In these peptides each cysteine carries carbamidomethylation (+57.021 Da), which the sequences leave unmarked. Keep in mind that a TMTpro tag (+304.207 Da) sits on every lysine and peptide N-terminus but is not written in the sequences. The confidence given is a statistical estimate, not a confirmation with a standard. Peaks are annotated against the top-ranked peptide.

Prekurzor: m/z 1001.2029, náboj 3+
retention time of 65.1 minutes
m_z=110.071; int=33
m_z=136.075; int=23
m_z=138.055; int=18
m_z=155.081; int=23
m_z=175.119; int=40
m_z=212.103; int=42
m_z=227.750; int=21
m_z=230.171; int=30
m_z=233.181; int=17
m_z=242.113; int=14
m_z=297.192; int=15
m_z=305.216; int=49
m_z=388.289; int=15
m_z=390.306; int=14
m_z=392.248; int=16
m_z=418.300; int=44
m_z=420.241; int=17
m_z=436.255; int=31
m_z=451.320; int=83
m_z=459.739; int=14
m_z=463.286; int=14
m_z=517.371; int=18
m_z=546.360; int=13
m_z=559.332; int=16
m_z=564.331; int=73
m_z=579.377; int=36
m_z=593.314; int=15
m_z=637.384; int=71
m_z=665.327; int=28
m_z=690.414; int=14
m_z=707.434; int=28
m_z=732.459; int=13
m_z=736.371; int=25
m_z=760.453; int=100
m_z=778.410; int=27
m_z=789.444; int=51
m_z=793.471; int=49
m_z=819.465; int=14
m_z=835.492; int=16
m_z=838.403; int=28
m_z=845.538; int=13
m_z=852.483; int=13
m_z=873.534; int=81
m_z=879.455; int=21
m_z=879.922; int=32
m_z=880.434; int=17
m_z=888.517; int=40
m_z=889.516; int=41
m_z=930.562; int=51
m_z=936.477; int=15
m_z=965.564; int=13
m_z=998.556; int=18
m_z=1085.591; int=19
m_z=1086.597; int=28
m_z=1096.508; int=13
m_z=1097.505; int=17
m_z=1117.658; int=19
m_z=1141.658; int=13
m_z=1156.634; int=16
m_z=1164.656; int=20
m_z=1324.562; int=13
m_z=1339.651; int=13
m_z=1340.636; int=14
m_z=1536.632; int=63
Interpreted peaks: {"Imm-Y": 136.075, "cleaved tag": 305.216, "b1": 392.248, "y1": 451.320, "b2": 463.286, "b3": 564.331, "y2": 579.377, "y3-NH3": 690.414, "y3": 707.434, "a5": 732.459, "b5": 760.453, "y4": 835.492, "a6": 845.538, "b6": 873.534, "b7": 930.562, "y5": 998.556, "y6": 1085.591, "b9": 1141.658, "y7": 1156.634}
Proposed peptide: SATPVLGPNSTANSIMASYQQQK
Match probability: 0.99
PTMs: only the fixed ones; Molecular formula: C117[13C]14H215N31[15N]4O42S; Intensity explained: 37%; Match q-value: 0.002; Protein: Elongator complex protein 1 (ELP1, O95163); Residues: 1282-1304; Protein's organism: Homo sapiens; Order not shown by the fragments: P4-V5, P8-N9, S10-M16

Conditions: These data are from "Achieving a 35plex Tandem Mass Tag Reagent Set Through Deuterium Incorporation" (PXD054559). The sample material stems from Homo sapiens. Recorded for this sample: material: cells. Digestion protease: trypsin. Fragmentation was done with HCD.